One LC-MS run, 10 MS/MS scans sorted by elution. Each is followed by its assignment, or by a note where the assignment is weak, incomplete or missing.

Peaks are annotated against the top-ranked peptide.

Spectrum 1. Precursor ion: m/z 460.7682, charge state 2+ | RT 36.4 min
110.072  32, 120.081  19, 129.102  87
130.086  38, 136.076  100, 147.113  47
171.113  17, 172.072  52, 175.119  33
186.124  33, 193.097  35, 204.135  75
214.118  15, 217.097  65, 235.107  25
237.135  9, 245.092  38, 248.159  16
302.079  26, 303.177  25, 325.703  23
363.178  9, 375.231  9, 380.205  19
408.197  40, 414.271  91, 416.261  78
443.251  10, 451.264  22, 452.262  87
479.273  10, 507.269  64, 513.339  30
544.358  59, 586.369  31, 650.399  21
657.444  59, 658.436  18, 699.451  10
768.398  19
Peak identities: 147.113 is y1 | 204.135 is y2 | 414.271 is y4 | 513.339 is y5 | 650.399 is y6 | 325.703 is y6 2+ | 172.072 is b2 | 408.197 is b4 | 507.269 is b5 | 129.102 is y1-H2O | 130.086 is y1-NH3 | 186.124 is y2-H2O | 380.205 is a4 | 479.273 is a5 | 171.113 is internal IG | 214.118 is internal NV | 237.135 is internal VH | 110.072 is imm H
Leading candidate: GNVHVPIGK
Conf.: 75%
Not ruled out: GNVHVPLGK (confidence 25%)
Leucine and isoleucine cannot be told apart here.

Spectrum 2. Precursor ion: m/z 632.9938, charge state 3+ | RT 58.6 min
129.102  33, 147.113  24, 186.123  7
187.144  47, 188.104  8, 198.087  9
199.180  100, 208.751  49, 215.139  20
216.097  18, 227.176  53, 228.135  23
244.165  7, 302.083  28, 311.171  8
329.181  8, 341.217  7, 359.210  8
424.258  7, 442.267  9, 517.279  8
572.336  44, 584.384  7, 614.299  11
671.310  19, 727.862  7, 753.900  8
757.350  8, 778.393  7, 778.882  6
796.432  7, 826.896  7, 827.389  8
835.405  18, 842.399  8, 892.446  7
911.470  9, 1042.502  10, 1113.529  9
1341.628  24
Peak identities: 147.113 is y1 | 572.336 is y5 | 796.432 is y7 | 911.470 is y8 | 1042.502 is y9 | 1113.529 is y10 | 614.299 is y11 2+ | 1341.628 is y12 | 671.310 is y12 2+ | 727.862 is y13 2+ | 778.393 is y14 2+ | 835.405 is y15 2+ | 227.176 is b2 | 341.217 is b3 | 442.267 is b4 | 129.102 is y1-H2O | 826.896 is y15-NH3 2+ | 424.258 is b4-H2O | 199.180 is a2 | 187.144 is internal TI-CO | 188.104 is internal NT-CO | 198.087 is internal NT-H2O | 215.139 is internal TI | 216.097 is internal NT | 228.135 is internal LN | 311.171 is internal LNT-H2O | 329.181 is internal LNT
Leading candidate: ILNTINNAMDSHPTQVK isolated at M+1
Conf.: 99%
Modified residues: none | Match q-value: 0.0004

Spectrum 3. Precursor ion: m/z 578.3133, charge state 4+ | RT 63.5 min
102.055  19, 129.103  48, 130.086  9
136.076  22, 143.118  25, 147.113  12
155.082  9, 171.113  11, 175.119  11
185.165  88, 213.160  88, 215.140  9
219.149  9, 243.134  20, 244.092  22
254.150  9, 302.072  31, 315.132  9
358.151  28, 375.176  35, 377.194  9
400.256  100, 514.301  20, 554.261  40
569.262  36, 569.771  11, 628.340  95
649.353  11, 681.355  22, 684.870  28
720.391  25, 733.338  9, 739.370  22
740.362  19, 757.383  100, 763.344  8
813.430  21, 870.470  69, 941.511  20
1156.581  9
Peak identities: 147.113 is y1 | 400.256 is y4 | 514.301 is y5 | 628.340 is y6 | 757.383 is y7 | 870.470 is y8 | 941.511 is y9 | 213.160 is b2 | 813.430 is b7 | 649.353 is b11 2+ | 684.870 is b12 2+ | 720.391 is b13 2+ | 129.103 is y1-H2O | 130.086 is y1-NH3 | 739.370 is y7-H2O | 740.362 is y7-NH3 | 185.165 is a2 | 155.082 is internal PG | 215.140 is internal LE-CO | 243.134 is internal LE | 244.092 is internal DQ | 254.150 is internal PGV | 315.132 is internal DQA | 102.055 is imm E
Leading candidate: LVLKDDEKIDQAALENNPGVK isolated at M+1
Conf.: 98%
Modified residues: none | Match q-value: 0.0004

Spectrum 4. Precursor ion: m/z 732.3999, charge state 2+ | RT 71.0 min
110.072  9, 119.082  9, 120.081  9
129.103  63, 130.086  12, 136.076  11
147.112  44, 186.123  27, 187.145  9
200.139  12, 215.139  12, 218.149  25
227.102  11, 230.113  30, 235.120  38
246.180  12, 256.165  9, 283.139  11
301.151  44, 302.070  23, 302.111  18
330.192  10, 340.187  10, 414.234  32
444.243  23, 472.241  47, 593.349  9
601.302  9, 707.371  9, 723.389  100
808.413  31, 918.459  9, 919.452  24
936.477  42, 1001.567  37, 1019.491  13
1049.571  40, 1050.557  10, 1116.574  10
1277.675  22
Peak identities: 147.112 is y1 | 246.180 is y2 | 707.371 is y7 | 808.413 is y8 | 936.477 is y9 | 1277.675 is y12 | 186.123 is b2 | 301.151 is b3 | 414.234 is b4 | 129.103 is y1-H2O | 130.086 is y1-NH3 | 918.459 is y9-H2O | 919.452 is y9-NH3 | 283.139 is b3-H2O | 723.389 is parent-NH3 2+ | 230.113 is internal QT | 120.081 is imm F
Leading candidate: GKDLLQTDAFGAVK isolated at M+1
Conf.: 99%
Modified residues: none | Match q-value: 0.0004

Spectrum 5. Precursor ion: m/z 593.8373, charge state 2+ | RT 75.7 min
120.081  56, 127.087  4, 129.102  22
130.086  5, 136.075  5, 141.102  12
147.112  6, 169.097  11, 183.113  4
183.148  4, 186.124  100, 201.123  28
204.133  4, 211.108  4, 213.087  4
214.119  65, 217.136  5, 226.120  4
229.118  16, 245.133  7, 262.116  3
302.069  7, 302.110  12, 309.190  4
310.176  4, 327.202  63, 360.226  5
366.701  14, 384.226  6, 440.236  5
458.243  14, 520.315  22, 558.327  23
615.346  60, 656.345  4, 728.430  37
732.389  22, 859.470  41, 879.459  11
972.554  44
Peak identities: 147.112 is y1 | 204.133 is y2 | 360.226 is y4 | 558.327 is y6 | 615.346 is y7 | 728.430 is y8 | 859.470 is y9 | 972.554 is y10 | 214.119 is b2 | 327.202 is b3 | 458.243 is b4 | 129.102 is y1-H2O | 130.086 is y1-NH3 | 309.190 is b3-H2O | 310.176 is b3-NH3 | 440.236 is b4-H2O | 186.124 is a2 | 217.136 is internal LM-CO | 245.133 is internal LM
Leading candidate: NVLMIGPTGVGK isolated at M+1
Conf.: 99%
Modified residues: none | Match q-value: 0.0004

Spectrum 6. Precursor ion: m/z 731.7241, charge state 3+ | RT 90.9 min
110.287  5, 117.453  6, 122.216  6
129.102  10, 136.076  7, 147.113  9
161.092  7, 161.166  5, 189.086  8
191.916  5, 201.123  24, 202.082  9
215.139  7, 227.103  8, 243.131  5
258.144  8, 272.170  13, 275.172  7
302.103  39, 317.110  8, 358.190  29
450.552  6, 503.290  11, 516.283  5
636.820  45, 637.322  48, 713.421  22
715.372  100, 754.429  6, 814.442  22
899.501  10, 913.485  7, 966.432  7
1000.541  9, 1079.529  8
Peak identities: 503.290 is y4 | 715.372 is y6 | 358.190 is y6 2+ | 814.442 is y7 | 1000.541 is y9 | 202.082 is b2 | 317.110 is b3 | 1079.529 is b10 | 258.144 is internal ISG | 136.076 is imm Y
Leading candidate: NSDISGKYTLISVVPDINTR isolated at M+1
Conf.: 90%
Modified residues: none | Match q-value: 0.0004

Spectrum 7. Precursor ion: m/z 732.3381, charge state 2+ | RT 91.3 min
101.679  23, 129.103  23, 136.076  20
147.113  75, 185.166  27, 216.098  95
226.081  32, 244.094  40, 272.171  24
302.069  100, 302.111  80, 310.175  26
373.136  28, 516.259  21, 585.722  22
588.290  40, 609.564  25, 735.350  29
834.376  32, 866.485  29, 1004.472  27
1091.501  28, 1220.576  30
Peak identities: 147.113 is y1 | 310.175 is y2 | 588.290 is y4 | 735.350 is y5 | 244.094 is b2 | 373.136 is b3 | 129.103 is y1-H2O | 226.081 is b2-H2O | 216.098 is a2 | 136.076 is imm Y
Leading candidate: NEENQLFFMYK isolated at M+1
Conf.: 95%
Modified residues: none | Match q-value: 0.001

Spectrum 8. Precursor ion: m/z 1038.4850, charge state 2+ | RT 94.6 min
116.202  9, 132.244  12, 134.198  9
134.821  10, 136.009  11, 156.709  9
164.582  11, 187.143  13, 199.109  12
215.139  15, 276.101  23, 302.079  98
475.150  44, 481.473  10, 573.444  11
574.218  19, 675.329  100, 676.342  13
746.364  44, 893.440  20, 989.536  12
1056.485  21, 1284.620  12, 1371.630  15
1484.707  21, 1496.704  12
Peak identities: 675.329 is y6 | 746.364 is y7 | 893.440 is y8 | 1056.485 is y9 | 1284.620 is y11 | 1371.630 is y12 | 1484.707 is y13 | 276.101 is b2 | 475.150 is b4-NH3 | 574.218 is b5-NH3 | 199.109 is internal PT
Leading candidate: QM(+15.99)TDVLSDLYFAPTDQSK isolated at M+1
Conf.: 90%
Modified residues: oxidation on M2 | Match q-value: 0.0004

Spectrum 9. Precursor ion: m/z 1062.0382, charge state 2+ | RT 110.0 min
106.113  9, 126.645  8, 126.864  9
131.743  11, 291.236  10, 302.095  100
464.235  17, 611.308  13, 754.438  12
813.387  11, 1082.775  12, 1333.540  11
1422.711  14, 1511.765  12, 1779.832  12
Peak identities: 464.235 is y4 | 611.308 is y5 | 1422.711 is y12 | 1511.765 is b13
Leading candidate: DEVDLKNEVDQLLFTTDK isolated at M+1
Conf.: 60%

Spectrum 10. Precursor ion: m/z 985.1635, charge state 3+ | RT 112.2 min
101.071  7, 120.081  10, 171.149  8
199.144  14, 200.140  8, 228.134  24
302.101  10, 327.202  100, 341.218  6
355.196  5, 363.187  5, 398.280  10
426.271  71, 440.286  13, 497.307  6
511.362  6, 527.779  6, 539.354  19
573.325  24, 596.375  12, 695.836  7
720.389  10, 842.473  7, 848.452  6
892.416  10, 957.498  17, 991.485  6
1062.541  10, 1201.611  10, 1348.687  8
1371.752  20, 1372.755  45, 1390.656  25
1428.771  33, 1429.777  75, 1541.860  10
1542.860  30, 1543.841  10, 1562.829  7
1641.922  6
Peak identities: 892.416 is y8 | 991.485 is y9 | 1390.656 is y13 | 695.836 is y13 2+ | 842.473 is b8 | 957.498 is b9 | 527.779 is b10 2+ | 1201.611 is b11 | 1348.687 is b12 | 1562.829 is b14 | 120.081 is imm F
Leading candidate: RSESGVIIDPFFLTPSNTVAEAEGLM(+15.99)R isolated at M+1
Conf.: 90%
Modified residues: oxidation on M26 | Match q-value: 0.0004

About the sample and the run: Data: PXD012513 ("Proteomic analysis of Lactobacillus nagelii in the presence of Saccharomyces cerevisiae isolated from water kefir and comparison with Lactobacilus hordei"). The sample: organism: Liquorilactobacillus hordei; strain: TMW 1.1822; material: whole culture cells; treatment: none (single culture); time: 10 hour; medium: water kefir medium. For digestion, trypsin was used. Fragmentation: HCD; instrument: Q Exactive HF.